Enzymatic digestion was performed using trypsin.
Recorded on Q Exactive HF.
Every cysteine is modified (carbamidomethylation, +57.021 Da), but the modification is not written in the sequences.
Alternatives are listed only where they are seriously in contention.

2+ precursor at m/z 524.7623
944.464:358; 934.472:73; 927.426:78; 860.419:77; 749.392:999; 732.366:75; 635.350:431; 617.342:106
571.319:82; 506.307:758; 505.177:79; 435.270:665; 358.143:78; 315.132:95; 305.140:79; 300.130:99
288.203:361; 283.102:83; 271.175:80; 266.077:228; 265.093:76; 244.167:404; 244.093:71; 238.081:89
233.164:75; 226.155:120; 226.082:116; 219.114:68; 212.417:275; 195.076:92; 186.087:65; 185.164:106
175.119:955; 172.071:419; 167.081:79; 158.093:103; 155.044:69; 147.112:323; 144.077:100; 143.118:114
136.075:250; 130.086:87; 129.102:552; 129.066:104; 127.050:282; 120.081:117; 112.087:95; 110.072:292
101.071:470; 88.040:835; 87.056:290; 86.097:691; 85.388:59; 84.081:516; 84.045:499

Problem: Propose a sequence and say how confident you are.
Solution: {"NGQNEAFLR": 0.99}

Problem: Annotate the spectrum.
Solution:
mz,ion
84.05,Imm-E-H2O
86.10,Imm-L/I
87.06,a1
101.07,Imm-Q
112.09,Imm-R-NH3
120.08,Imm-F
144.08,a2
155.04,b2-NH3
158.09,y1-NH3
172.07,b2
175.12,y1
186.09,int. GQ
219.11,int. AF
226.08,int. NE-H2O
244.09,int. NE
271.18,y2-NH3
283.10,b3-NH3
288.20,y2
300.13,b3
315.13,int. NEA
435.27,y3
506.31,y4
617.34,y5-H2O
635.35,y5
732.37,y6-NH3
749.39,y6
860.42,y7-NH3
934.47,y8

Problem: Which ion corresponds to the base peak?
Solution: m/z 749.392 is y6: the last 6 residues (NEAFLR), charge 1+.